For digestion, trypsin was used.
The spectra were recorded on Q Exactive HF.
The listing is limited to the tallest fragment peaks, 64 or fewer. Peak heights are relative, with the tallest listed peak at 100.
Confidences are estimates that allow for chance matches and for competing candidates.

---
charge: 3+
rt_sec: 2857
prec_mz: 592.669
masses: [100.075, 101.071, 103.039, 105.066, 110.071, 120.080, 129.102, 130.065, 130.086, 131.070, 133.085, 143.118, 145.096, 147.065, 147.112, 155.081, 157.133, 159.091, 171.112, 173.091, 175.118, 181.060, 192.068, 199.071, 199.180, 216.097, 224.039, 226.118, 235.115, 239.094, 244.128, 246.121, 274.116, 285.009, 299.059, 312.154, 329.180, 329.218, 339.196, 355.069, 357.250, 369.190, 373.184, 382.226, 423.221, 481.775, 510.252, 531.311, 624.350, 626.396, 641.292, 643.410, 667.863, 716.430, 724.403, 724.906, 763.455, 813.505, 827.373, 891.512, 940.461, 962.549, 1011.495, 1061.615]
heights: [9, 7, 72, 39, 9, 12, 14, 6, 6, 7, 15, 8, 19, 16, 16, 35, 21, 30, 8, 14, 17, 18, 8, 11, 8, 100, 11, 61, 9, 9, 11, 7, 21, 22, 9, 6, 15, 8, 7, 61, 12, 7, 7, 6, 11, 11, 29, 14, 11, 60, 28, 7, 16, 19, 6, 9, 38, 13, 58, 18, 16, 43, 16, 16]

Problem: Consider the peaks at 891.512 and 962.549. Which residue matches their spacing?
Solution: A gap of 71.037 fits alanine (A), residue mass 71.037.

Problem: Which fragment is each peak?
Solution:
216.10  b2
626.40  y5
962.55  y8
763.46  y6
159.09  W immonium
891.51  y7
175.12  y1
667.86  y11^2
1061.62  y9
329.18  b3
531.31  y9^2
624.35  y10^2
481.78  y8^2
199.07  b2-17
110.07  H immonium
724.91  y12^2 13C
373.18  internal SWV
101.07  Q immonium
382.23  y6^2
312.15  b3-17
724.40  y12^2

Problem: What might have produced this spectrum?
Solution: SQILSWVAQHPLLQR, 99%
Looks chimeric with: ATAIWMSFEK, charge 2, m/z 592.29; its peaks: y1 147.11, b2 173.09, b3 244.13, y3 423.22, y4 510.25, y5 641.29, y6 827.37, y7 940.46, y8 1011.50